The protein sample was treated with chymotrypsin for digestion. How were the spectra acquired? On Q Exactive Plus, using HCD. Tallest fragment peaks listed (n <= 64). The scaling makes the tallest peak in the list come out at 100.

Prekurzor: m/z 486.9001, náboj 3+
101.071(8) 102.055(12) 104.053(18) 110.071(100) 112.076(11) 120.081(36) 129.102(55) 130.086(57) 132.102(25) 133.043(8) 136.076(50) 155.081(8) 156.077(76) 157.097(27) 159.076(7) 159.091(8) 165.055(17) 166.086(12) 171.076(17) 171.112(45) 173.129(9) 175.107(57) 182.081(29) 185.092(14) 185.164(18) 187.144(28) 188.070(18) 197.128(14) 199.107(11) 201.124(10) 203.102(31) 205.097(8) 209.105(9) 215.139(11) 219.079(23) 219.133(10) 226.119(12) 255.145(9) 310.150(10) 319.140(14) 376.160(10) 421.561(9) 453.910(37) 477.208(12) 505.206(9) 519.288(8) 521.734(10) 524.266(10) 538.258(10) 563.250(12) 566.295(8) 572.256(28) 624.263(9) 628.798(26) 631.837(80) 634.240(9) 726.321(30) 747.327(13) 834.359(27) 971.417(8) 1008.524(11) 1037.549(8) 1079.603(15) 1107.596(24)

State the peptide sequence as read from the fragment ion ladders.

Since the precursor at m/z 486.9001 has charge 3+, its neutral mass is 1457.678 Da.

y series (read from the C-terminus; start 19.018, water plus a proton):
y1 182.081: +163.063 = Y
y2 319.140: +137.059 = H
y3 376.160: +57.020 = G
y4 505.206: +129.046 = E
y5 634.240: +129.034 = E
y6 747.327: +113.087 = L/I
y7 834.359: +87.032 = S
y8 971.417: +137.058 = H
The last y ion falls 487.27 short of MH+, which corresponds to a gap of unknown composition

Partial sequence: [487.27 Da]HSLEEGHY. L is written for L/I.

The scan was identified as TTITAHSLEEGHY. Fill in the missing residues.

- TTITA: calculated 487.264, observed 487.27
Its calculated mass is 1457.679 Da, and the precursor gives 1457.678.

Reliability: 0.99
Marked peaks: imm E at 102.055, imm H at 110.071, imm Y at 136.076, a2 at 175.107, y1 at 182.081, b2-H2O at 185.092, b2 at 203.102, int. TAH at 310.150, y2 at 319.140, y3 at 376.160, y8-H2O++ at 477.208, y4 at 505.206, y9++ at 521.734, y10-H2O++ at 563.250, y10++ at 572.256, y11++ at 628.798, y5 at 634.240, y6 at 747.327, y7 at 834.359, y8 at 971.417